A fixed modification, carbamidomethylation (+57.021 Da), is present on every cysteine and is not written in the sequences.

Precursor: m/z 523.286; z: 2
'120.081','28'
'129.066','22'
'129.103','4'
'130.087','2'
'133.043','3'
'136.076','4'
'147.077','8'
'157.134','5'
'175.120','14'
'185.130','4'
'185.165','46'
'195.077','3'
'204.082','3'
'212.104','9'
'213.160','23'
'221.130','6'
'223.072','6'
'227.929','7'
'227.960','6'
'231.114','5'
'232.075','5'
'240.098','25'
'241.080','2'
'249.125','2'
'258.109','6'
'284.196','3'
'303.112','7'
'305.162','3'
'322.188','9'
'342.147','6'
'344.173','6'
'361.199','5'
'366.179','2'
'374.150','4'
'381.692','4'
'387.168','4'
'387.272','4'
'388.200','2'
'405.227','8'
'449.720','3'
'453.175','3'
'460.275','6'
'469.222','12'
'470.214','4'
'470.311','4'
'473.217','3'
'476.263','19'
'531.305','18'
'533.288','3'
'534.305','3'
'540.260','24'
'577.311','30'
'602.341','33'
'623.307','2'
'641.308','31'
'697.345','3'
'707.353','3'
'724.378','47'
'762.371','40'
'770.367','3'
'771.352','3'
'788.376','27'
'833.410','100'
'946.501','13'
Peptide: VLACAAVWR
Confidence: high, 99%
Formula: C47H76N14O11S
Share of listed intensity explained: 44%
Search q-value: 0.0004
Precursor neutral mass: 1044.557 Da
Residues whose order the peaks leave open: A6-V7
Fragment assignments: 133.04 is C(cam) immonium | 157.13 is int. LA-28 | 175.12 is y1 | 185.13 is int. LA | 185.17 is a2 | 204.08 is int. AC-28 | 213.16 is b2 | 232.08 is int. AC | 284.20 is b3 | 303.11 is int. ACA | 344.17 is y2-17 | 361.20 is y2 | 374.15 is int. ACAA | 381.69 is y6^2 | 531.31 is y4 | 602.34 is y5 | 762.37 is y6 | 833.41 is y7 | 946.50 is y8

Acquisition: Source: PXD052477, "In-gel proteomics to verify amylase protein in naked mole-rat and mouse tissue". The study's record names Mus musculus and Heterocephalus glaber. Experimental condition: extract: in-gel tryptic digest. The proteins underwent trypsin digestion. Fragmentation by HCD; spectra measured on Orbitrap Exploris 480.